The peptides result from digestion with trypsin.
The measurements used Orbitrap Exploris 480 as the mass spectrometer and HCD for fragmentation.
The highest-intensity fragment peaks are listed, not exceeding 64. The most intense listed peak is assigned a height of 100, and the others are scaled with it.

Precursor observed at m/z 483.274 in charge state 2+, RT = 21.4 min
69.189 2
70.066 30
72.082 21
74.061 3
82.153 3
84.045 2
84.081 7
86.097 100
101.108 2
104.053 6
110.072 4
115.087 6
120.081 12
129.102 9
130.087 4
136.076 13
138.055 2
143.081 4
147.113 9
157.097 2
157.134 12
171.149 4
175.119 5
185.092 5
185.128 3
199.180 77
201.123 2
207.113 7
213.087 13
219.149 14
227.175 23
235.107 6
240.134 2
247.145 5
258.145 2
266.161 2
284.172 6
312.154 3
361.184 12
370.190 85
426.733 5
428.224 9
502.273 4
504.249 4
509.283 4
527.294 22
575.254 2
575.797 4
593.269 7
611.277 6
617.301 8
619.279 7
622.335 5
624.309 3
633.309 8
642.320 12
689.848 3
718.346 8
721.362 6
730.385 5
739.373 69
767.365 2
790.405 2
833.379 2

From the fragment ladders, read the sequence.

Precursor record: m/z 483.274 | charge 2+ | neutral mass 964.533 Da.

In the y series, reading runs from the C-terminus and begins at water plus a proton (19.018):
y1 147.113: +128.095 = K
y2 284.172: +137.059 = H
y4 428.224: +144.052 = a gap (could be G + S, in either order)
y5 527.294: +99.070 = V
y6 642.320: +115.026 = D
y7 739.373: +97.053 = P
Taking the last y ion from MH+ leaves 226.17 = a mass that would fit L/I + L/I

Sequence with mass gaps: [226.17]PDV[144.052]HK.

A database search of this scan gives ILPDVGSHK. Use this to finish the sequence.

226.17: IL, 226.168 by calculation
144.052: GS, 144.053 by calculation
Calculated mass 964.534 Da; observed 964.533 Da.

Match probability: 99%
Peaks accounted for: [(70.066, "immonium P"), (72.082, "immonium V"), (84.081, "immonium K-NH3"), (86.097, "immonium L/I"), (101.108, "immonium K"), (110.072, "immonium H"), (129.102, "y1-H2O"), (130.087, "y1-NH3"), (147.113, "y1"), (157.097, "VG internal"), (185.092, "PD-CO internal"), (199.180, "a2"), (213.087, "PD internal"), (227.175, "b2"), (266.161, "y2-H2O"), (284.172, "y2"), (312.154, "PDV internal"), (361.184, "y7-H2O 2+"), (370.190, "y7 2+"), (426.733, "y8 2+"), (428.224, "y4"), (509.283, "y5-H2O"), (527.294, "y5"), (593.269, "PDVGSH internal"), (624.309, "y6-H2O"), (642.320, "y6"), (721.362, "y7-H2O"), (739.373, "y7")]